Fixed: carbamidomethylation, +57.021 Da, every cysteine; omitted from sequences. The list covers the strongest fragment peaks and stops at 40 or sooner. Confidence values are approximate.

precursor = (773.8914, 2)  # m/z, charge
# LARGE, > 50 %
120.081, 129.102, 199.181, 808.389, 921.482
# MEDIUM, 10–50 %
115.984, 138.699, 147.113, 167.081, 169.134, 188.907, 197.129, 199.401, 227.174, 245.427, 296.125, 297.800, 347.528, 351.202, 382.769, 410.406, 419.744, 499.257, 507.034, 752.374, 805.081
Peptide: VPSENVLGEVGDGFK
Certainty: 90%
Elemental formula: C68H107N17O24 | Calculated monoisotopic mass: 1545.7675 Da | Intensity explained: 37% | Backbone bonds with an ion: 5 of 14 | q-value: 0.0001 | Order not shown by the fragments: V1-P2, S3-V6, G8-D12, G13-F14
Matched peaks: 120.08 immonium F, 129.10 y1-H2O+, 147.11 y1+, 169.13 a2+, 197.13 b2+, 351.20 y3+, 808.39 y8+, 921.48 y9+

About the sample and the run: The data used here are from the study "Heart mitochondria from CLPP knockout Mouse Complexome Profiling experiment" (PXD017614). This one is from Mus musculus. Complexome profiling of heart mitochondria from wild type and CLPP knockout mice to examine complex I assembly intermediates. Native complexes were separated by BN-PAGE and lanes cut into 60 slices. Experimental condition: material: heart mitochondria; extract: digitonin, BN-PAGE gel slices. The proteins underwent trypsin digestion. Instrument | Q Exactive. These are deconvoluted peaks, so an ion of higher charge, the precursor included, can appear at its 1+ m/z.